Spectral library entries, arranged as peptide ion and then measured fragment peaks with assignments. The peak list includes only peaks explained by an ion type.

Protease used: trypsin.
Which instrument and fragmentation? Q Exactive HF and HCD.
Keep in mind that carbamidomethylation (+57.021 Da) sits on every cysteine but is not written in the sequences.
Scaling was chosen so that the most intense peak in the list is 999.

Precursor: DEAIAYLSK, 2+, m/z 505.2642
84.045 (217) immonium E-H2O
84.081 (295) immonium K-NH3
86.097 (999) immonium L/I
88.040 (53) a_1
102.055 (98) immonium E
129.102 (172) y_1-H2O
136.076 (129) immonium Y
147.113 (43) y_1
157.133 (35) int AI-CO
185.128 (56) int AI
207.112 (63) int AY-CO
217.082 (659) a_2
234.144 (297) y_2
235.107 (115) int AY
245.076 (720) b_2
256.165 (152) int AIA
316.113 (183) b_3
347.229 (140) y_3
348.192 (50) int IAY
419.229 (38) int AIAY
510.289 (42) y_4
581.329 (105) y_5
694.411 (61) y_6
765.447 (114) y_7
How sure: high, 99%